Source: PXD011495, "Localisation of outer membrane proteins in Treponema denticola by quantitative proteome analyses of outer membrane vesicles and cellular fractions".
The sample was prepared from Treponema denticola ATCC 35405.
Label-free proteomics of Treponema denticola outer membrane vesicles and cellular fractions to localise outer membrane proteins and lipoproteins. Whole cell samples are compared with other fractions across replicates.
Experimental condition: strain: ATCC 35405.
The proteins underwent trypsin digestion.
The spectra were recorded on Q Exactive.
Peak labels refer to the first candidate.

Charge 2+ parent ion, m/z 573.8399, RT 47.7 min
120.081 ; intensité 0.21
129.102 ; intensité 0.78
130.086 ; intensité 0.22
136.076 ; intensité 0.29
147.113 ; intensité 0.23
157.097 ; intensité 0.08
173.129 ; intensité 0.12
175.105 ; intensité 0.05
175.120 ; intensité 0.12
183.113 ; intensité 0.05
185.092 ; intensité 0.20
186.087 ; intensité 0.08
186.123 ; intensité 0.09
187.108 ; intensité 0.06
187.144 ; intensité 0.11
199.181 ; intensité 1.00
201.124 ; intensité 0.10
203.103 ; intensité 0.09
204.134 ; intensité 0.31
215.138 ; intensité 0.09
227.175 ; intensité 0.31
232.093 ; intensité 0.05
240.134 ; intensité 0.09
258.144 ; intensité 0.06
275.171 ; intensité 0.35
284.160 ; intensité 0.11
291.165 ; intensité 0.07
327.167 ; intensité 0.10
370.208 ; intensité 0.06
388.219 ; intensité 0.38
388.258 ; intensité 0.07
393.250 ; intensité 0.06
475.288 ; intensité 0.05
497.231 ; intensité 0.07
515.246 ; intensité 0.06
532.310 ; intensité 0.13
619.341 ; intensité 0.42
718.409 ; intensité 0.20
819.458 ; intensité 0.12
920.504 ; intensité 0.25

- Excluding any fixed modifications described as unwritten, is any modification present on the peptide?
  Negative.

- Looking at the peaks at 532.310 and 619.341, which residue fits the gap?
  A residue mass of 87.032, that of serine (S), matches the observed gap of 87.031.

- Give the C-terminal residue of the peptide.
  Lysine (K)

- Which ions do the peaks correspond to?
  147.11  y1 +K
204.13  y2 +G
275.17  y3 +A
388.26  y4 +I
475.29  y5 +S
532.31  y6 +G
619.34  y7 +S
718.41  y8 +V
819.46  y9 +T
920.50  y10 +T
227.18  b2 +LI
129.10  y1-H2O
130.09  y1-NH3
186.12  y2-H2O
187.11  y2-NH3
258.14  y3-NH3
199.18  a2
173.13  int. TV-CO
183.11  int. TV-H2O
185.09  int. TT-H2O
187.14  int. IT-CO
201.12  int. TV
203.10  int. TT
215.14  int. IT
232.09  int. SGS

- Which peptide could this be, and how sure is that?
  LITTVSGSIAGK
Reliability: near certain, 99%